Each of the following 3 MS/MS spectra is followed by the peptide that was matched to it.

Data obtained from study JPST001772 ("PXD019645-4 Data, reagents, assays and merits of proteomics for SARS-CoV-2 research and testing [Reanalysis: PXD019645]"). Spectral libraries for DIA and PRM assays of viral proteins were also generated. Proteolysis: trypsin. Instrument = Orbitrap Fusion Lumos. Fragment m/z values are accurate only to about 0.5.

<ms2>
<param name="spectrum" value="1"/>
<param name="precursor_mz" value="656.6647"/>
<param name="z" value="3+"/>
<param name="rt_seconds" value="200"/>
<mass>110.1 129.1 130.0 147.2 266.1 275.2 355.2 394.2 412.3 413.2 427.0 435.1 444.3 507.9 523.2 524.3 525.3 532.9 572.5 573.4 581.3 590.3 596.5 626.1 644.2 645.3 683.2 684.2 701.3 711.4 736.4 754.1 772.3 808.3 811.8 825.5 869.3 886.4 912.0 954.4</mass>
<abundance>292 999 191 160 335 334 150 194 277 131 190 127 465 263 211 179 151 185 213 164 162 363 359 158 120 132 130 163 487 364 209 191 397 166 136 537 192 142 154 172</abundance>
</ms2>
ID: KSLDEQANQENDALHKK
Match confidence: 0.99
Error: +0.7 ppm
Fragment annotation:
y1	147.2
y2	275.2
y3	412.3
y4	525.3
y5	596.5
y6	711.4
y7	825.5
y8	954.4
b6	701.3
b7	772.3
b8	886.4
b9++	507.9
b10++	572.5
y1-H2O	129.1
y7-NH3	808.3
y9-H2O++	532.9
y13-H2O++	754.1
b6-H2O	683.2
b6-NH3	684.2
Imm-H	110.1

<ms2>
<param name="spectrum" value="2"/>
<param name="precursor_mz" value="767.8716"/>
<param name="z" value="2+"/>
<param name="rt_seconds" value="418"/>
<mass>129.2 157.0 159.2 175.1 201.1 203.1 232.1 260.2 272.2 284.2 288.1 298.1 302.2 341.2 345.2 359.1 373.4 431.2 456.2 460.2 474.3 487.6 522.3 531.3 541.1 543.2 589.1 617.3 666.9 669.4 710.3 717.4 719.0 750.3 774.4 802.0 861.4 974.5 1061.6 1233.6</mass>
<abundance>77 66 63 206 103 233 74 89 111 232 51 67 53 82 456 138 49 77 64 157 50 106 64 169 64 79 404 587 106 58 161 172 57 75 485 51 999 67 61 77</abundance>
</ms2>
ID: DSVGDSLSGKEDLGR
Match confidence: 0.99
Error: +1.0 ppm
Fragment annotation:
y1	175.1
y2	232.1
y3	345.2
y4	460.2
y5	589.1
y6	717.4
y7	774.4
y8	861.4
y8++	431.2
y9	974.5
y9++	487.6
y10	1061.6
y10++	531.3
y12	1233.6
y12++	617.3
y13++	666.9
y14++	710.3
b2	203.1
b3	302.2
b4	359.1
y1-H2O	157.0
y10-H2O++	522.3
b4-H2O	341.2
b5-H2O	456.2
b6-H2O	543.2

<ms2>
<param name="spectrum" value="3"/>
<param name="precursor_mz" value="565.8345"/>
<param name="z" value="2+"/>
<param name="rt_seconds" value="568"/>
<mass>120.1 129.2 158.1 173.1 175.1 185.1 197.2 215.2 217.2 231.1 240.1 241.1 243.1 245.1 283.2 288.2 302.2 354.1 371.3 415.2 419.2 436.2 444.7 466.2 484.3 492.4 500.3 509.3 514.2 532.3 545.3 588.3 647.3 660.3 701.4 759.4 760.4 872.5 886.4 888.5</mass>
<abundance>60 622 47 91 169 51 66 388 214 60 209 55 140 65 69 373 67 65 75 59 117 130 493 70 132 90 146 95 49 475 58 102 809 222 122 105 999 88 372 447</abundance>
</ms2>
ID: LEKLDIMIR
Match confidence: 0.99
Error: +1.4 ppm
Fragment annotation:
y1	175.1
y2	288.2
y3	419.2
y4	532.3
y5	647.3
y6	760.4
y7	888.5
y7++	444.7
y8++	509.3
b2	243.1
b3	371.3
b4	484.3
y1-NH3	158.1
y8-H2O++	500.3
b3-NH3	354.1
b4-H2O	466.2
a2	215.2